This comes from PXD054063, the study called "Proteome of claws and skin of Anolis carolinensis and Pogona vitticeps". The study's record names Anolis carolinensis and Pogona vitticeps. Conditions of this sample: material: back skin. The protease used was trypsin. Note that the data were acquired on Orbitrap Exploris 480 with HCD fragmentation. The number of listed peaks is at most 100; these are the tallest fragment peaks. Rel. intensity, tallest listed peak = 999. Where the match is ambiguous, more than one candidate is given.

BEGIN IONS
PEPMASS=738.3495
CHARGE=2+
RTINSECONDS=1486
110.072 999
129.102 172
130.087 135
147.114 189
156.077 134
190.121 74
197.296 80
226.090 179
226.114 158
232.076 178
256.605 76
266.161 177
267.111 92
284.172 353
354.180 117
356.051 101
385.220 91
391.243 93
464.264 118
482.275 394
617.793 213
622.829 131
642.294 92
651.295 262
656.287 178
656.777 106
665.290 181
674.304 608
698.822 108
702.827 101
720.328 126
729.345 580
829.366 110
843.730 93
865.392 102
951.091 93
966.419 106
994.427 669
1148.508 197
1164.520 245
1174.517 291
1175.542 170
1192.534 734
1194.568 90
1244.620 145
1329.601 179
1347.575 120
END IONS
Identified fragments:
110.072 → immonium H
129.102 → y1-H2O
130.087 → y1-NH3
147.114 → y1
232.076 → b2
266.161 → y2-H2O
284.172 → y2
385.220 → y3
464.264 → y4-H2O
482.275 → y4
656.287 → b11-H2O^2+
656.777 → b11-NH3^2+
665.290 → b11^2+
702.827 → y11^2+
729.345 → prec-H2O^2+
865.392 → b7
994.427 → b8
1174.517 → b10-H2O
1192.534 → b10
1244.620 → y10
1329.601 → b11
Interpretation: AC[Carbamidomethyl]C[Carbamidomethyl]FARVEPTHK
Posterior probability: 0.99
Mods: carbamidomethylation on C2 and carbamidomethylation on C3
Precursor error: +2.4 ppm
Matched intensity: 61%
Residues whose order the peaks leave open: C3-V7